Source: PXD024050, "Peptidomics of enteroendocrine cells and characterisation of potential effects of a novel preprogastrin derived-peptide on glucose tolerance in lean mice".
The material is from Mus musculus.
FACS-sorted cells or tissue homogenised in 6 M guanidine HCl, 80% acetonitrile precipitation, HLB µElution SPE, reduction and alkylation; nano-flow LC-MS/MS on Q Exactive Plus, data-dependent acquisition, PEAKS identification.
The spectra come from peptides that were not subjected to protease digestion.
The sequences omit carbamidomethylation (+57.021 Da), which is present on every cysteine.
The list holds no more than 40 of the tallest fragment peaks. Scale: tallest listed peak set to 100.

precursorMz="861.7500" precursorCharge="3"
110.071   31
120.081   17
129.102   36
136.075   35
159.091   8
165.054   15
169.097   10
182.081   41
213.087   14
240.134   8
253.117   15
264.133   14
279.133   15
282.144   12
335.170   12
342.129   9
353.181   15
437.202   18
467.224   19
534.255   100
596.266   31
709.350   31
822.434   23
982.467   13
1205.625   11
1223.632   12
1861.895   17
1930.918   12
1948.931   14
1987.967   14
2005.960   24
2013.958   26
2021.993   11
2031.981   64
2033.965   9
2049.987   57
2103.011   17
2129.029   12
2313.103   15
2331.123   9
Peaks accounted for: 182.081 [y1 +Y], 253.117 [y2 +A], 437.202 [y4 +PS], 534.255 [y5 +P], 1987.967 [y18], 467.224 [b4], 596.266 [b5 +E], 709.350 [b6 +I], 822.434 [b7 +L], 982.467 [b8 +C], 1223.632 [b10 +KL], 1861.895 [b16], 1948.931 [b17 +S], 2049.987 [b18 +T], 2331.123 [b21 +PPS], 213.087 [b2-H2O], 1205.625 [b10-H2O], 1930.918 [b17-H2O], 2031.981 [b18-H2O], 2129.029 [b19-H2O], 2313.103 [b21-H2O], 2021.993 [a18], 264.133 [PPS-H2O internal], 282.144 [PPS internal], 353.181 [PPSA internal], 110.071 [Imm-H], 136.075 [Imm-Y]
Peptide matches:
  [Acetyl]-STVHEILCKLSLEGDHSTPPSAY | 99%
Modified residues: acetylation on the N-terminus; Molecular formula: C112H175N29O39S; Calculated mass: 2582.2323 Da; Precursor error: -1.6 ppm; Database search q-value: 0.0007; Residues the ladder does not order: S1-H4, K9-L10, S11-H16, P20-S21